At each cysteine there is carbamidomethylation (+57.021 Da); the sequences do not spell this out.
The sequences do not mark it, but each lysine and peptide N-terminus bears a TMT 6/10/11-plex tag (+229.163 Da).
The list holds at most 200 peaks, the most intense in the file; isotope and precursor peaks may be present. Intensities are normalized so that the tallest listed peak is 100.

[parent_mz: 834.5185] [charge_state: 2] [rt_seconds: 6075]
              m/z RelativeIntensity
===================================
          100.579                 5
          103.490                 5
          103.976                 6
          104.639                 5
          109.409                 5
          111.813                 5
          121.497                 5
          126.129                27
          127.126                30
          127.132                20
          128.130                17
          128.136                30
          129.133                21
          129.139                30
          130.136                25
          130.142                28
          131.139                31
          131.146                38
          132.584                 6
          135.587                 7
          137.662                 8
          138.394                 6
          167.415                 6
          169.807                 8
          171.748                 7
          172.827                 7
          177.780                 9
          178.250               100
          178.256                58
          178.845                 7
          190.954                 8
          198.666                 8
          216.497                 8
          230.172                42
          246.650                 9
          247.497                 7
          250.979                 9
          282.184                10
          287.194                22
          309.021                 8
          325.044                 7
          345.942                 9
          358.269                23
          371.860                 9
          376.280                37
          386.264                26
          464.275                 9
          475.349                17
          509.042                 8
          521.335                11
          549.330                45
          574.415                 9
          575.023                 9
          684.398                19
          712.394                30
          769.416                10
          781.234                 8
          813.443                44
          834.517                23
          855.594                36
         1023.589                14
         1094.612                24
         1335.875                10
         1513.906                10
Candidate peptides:
  GVYYTPLAVVK, very strong
Explained intensity: 64%; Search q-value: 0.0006; From protein: site-specific DNA-methyltransferase (adenine-specific) (Dhaf_2617, B8FVD4); Position in protein: 208-218; Taxon: Desulfitobacterium hafniense
Assignments: 549.330: b3 | 813.443: b5 | 230.172: intact tag | 131.146: reporter ion | 376.280: y1 | 855.594: y6 | 131.139: reporter ion | 128.136: reporter ion | 129.139: reporter ion | 127.126: reporter ion | 712.394: b4 | 130.142: reporter ion | 126.129: reporter ion | 386.264: b2 | 130.136: reporter ion | 1094.612: b8 | 834.517: precursor^2 | 358.269: a2 | 287.194: b1 | 129.133: reporter ion | 127.132: reporter ion | 684.398: a4 | 475.349: y2 | 128.130: reporter ion | 1023.589: b7 | 521.335: a3 | 282.184: internal PLA | 574.415: y3

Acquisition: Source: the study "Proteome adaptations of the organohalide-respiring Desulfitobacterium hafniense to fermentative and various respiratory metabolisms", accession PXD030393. Species: Desulfitobacterium hafniense DCB-2. Conditions of this sample: strain: DCB-2; material: cells; extract: OFF-Gel peptide fraction; fraction: 12. Digestion enzyme: trypsin. For these measurements the instrument was Orbitrap Fusion Lumos and fragmentation was done by HCD.